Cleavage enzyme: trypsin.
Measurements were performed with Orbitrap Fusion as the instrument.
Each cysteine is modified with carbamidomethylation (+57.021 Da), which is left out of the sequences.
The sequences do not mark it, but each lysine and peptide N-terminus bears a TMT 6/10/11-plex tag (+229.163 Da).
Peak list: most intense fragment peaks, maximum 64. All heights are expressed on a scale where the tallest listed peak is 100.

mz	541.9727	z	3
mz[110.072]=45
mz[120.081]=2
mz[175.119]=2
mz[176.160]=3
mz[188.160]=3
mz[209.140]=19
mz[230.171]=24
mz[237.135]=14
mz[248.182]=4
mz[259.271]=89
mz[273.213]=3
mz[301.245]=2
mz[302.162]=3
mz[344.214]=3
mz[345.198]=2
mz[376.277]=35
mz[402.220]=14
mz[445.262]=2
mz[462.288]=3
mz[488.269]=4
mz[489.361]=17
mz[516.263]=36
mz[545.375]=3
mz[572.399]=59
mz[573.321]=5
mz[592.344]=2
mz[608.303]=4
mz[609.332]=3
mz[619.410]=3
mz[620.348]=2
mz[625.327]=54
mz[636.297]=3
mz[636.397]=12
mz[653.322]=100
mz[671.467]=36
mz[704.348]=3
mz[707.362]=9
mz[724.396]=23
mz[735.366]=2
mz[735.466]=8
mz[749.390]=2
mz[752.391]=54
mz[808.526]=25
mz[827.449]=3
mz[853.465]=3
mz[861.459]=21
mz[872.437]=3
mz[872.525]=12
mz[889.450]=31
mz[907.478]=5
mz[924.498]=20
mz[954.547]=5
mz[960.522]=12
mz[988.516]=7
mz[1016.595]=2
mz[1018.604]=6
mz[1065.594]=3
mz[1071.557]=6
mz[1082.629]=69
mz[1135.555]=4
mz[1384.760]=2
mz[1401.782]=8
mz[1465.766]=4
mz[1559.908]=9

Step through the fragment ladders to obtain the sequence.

The precursor has m/z 541.9727 and charge 3+, which gives a neutral mass of 1622.896 Da.

y ladder (C-terminus first), start = water + proton (19.018):
y1 376.277: +357.259 = K(+229.16)
y2 489.361: +113.084 = L/I
y3 636.397: +147.036 = M(+15.99)
y4 735.466: +99.069 = V
y5 872.525: +137.059 = H
Remainder from the last y ion to MH+: 751.38 = a gap, left open

Starting from a proton (1.007), the b series reads from the N-terminus:
b2 402.220: +401.213 = tentatively D + G, after taking off the terminal +229.16, order unknown
b3 516.263: +114.043 = N
b4 653.322: +137.059 = H
b5 752.391: +99.069 = V
b6 889.450: +137.059 = H
b7 988.516: +99.066 = V
b8 1135.555: +147.039 = M(+15.99)
How far from the last b ion to MH+ minus water? 470.34 = tentatively K(+229.16) + L/I, order unknown

What the steps support is [401.213 Da]NHVHVM(+15.99)LK; they leave the rest open. Read L as L or I.

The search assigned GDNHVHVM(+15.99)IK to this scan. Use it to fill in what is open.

Gap 401.213 -> (+229.16)-GD (401.211)
The whole peptide comes to 1622.897 Da, against 1622.896 measured.

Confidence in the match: very high, 99%
Fragment annotation: 110.072 [immonium H], 209.140 [HV-CO internal], 230.171 [whole tag], 237.135 [HV internal], 376.277 [y1], 402.220 [b2], 488.269 [a3], 489.361 [y2], 516.263 [b3], 572.399 [y3-CH4SO], 625.327 [a4], 636.297 [b4-NH3], 636.397 [y3], 653.322 [b4], 671.467 [y4-CH4SO], 724.396 [a5], 735.366 [b5-NH3], 735.466 [y4], 752.391 [b5], 808.526 [y5-CH4SO], 861.459 [a6], 872.525 [y5], 889.450 [b6], 960.522 [a7], 988.516 [b7], 1071.557 [b8-CH4SO], 1135.555 [b8]